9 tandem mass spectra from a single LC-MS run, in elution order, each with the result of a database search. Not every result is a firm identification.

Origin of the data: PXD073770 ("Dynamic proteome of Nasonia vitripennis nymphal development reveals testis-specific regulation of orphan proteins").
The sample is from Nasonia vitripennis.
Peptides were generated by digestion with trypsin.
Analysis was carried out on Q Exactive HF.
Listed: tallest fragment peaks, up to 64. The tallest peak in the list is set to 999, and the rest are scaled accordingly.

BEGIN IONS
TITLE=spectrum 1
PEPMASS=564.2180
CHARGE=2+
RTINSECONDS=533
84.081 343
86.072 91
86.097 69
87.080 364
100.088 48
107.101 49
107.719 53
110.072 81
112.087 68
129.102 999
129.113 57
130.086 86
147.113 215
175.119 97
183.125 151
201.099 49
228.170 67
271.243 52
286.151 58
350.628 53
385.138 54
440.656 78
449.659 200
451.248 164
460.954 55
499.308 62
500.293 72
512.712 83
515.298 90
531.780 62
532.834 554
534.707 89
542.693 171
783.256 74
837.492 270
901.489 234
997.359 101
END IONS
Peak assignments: no ion series assigned
Best hit: no reliable match

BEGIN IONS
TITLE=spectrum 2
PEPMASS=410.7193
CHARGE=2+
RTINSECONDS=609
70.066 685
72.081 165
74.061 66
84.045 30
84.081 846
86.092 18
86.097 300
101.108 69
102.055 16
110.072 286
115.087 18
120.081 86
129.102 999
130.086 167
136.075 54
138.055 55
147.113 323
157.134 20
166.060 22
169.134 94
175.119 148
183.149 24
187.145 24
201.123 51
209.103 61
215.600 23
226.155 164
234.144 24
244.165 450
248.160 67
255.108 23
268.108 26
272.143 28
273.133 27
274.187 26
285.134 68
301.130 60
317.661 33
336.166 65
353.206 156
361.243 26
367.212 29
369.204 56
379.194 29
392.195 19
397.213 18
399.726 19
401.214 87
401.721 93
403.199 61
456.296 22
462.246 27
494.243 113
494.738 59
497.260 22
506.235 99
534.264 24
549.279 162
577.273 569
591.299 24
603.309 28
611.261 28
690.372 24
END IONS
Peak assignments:
147.11 → y1
244.17 → y2
353.21 → y6++
506.24 → b4
577.27 → b5
129.10 → y1-H2O
130.09 → y1-NH3
226.16 → y2-H2O
255.11 → b2-NH3
549.28 → a5
403.20 → internal YAAP
462.25 → internal RYAA
70.07 → immonium P
84.08 → immonium K-NH3
101.11 → immonium K
136.08 → immonium Y
Best hit: DRYAAPK 0.50

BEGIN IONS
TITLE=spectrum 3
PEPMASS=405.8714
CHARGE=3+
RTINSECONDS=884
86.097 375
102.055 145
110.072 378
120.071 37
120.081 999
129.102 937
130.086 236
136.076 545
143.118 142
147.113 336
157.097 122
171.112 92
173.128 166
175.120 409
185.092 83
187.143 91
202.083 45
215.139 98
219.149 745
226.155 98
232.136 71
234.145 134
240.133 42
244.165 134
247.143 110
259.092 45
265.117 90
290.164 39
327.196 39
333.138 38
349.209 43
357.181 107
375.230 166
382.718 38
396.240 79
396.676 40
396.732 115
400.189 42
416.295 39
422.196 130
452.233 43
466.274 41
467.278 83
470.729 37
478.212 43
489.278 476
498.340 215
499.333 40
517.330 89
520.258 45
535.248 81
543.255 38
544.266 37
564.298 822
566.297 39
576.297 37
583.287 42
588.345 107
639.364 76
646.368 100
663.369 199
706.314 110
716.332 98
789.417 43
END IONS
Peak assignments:
147.11 → y1
244.17 → y2
716.33 → y6
544.27 → y9++
535.25 → b9++
129.10 → y1-H2O
130.09 → y1-NH3
226.16 → y2-H2O
470.73 → y8-H2O++
240.13 → b2-H2O
185.09 → b3-H2O++
396.68 → b7-NH3++
478.21 → b8-NH3++
400.19 → p-NH3+++
86.10 → immonium L/I
102.06 → immonium E
110.07 → immonium H
136.08 → immonium Y
Best hit: KEEIGDHYPK 0.45

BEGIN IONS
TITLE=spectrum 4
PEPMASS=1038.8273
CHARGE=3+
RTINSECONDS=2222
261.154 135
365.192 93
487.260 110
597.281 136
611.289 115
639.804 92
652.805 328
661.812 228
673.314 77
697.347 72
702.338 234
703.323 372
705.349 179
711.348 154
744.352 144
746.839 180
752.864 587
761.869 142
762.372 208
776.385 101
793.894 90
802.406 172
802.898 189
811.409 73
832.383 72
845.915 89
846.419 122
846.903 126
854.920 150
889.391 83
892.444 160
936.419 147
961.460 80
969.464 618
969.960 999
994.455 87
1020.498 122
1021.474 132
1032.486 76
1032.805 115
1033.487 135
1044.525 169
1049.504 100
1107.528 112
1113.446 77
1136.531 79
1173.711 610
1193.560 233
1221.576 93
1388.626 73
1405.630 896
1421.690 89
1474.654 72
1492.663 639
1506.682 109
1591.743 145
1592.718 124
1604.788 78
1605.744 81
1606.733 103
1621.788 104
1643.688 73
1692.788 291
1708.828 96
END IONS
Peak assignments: no ion series assigned
Best hit: none found
Seems to contain ions of: INHNGHTGYLNTVTVSPDGSLC[+57.0215]ASGGKDNK (3+), giving y2 261.15, b3 365.19, b6 673.31, y7 705.35, y8 776.39, y9 936.42, b9 994.46, y10 1049.50, b10 1107.53, y11 1136.53, y12 1193.56, b11 1221.58, y14 1405.63, b13 1421.69, y15 1492.66, y16 1591.74, y17 1692.79

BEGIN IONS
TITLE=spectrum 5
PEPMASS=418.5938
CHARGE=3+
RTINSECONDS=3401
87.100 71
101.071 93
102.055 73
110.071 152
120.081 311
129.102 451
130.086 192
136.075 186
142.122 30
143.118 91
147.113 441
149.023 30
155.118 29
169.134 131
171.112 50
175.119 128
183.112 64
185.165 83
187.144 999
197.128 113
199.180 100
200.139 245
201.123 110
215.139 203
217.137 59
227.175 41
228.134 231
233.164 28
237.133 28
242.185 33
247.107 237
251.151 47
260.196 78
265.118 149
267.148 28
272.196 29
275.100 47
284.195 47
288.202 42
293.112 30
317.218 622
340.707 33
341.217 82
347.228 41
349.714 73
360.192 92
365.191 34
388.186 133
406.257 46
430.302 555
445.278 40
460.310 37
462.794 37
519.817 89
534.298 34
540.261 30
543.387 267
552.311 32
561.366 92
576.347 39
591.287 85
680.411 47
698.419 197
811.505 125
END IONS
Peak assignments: no ion series assigned
Best hit: no confident match

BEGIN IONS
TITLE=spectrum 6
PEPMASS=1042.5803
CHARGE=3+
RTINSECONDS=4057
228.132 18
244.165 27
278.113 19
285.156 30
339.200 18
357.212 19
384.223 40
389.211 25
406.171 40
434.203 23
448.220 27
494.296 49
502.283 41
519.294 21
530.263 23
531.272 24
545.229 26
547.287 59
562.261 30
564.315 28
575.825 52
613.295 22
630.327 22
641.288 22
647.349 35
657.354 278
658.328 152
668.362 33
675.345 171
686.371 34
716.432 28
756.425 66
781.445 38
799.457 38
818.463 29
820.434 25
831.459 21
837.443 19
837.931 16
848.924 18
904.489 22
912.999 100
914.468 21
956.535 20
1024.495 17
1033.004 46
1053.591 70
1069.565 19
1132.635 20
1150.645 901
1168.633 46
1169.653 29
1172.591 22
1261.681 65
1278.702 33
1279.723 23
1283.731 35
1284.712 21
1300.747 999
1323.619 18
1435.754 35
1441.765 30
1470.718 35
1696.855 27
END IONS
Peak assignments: no ion series assigned
Best hit: unknown

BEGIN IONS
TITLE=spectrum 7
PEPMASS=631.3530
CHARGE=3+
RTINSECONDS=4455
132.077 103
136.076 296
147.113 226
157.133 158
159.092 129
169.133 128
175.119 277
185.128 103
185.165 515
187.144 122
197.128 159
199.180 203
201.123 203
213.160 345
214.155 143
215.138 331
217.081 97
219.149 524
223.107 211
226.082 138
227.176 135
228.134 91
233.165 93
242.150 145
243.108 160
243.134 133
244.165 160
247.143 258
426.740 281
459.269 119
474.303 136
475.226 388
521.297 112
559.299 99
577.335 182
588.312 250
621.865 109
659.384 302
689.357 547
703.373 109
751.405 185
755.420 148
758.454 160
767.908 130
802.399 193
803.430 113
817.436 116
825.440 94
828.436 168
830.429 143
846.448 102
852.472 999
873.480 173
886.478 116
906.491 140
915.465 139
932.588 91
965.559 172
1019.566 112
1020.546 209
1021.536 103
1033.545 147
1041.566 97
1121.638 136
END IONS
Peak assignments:
147.11 → y1
755.42 → y6
852.47 → y7
426.74 → y7++
965.56 → y8
1121.64 → y10
213.16 → b2
828.44 → b8
873.48 → b16++
185.17 → a2
559.30 → internal PPNLH
Best hit: VLVAMEQGVIPPNLHFK 0.90
Theoretical neutral mass: 1891.0390 Da
Cleavages seen: 7 of 16
Protein: Fatty acid synthase (100121447, A0A7M7GC03)
Residues whose order the peaks leave open: V1-L2, V3-Q7, P12-F16

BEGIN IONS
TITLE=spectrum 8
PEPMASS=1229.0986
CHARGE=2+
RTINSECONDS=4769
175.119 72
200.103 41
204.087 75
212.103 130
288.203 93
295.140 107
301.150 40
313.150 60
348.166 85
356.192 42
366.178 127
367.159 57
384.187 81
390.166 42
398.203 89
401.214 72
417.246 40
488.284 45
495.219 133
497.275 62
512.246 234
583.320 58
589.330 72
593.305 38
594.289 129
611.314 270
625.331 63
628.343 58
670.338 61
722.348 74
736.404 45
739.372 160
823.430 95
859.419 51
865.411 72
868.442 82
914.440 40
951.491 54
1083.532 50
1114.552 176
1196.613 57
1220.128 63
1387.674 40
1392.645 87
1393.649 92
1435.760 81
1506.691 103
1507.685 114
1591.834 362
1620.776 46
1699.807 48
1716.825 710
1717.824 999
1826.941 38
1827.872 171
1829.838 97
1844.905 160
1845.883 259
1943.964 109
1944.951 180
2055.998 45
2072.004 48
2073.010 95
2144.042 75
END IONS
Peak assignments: no ion series assigned
Best hit: not identified
Seems to contain ions of: M[+15.9949]LEFTNIPGLQISQPTPHGFGR (2+), giving y1 175.12, b3 390.17, y6 670.34, b7 865.41, y8 868.44, y10 1083.53, y11 1196.61, y15 1591.83

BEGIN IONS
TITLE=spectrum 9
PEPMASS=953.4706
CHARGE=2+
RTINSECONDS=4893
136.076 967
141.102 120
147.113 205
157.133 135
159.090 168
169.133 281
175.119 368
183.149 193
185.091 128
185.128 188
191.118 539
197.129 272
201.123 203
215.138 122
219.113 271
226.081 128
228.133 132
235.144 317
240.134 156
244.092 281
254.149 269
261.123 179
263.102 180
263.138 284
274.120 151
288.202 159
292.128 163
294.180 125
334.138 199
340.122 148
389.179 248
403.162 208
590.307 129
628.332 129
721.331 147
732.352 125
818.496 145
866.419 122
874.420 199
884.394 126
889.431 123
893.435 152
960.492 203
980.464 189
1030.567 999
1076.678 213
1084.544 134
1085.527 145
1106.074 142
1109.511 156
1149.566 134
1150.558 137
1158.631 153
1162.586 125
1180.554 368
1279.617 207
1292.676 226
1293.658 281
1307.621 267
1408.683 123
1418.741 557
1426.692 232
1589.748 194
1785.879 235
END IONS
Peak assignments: no ion series assigned
Best hit: none found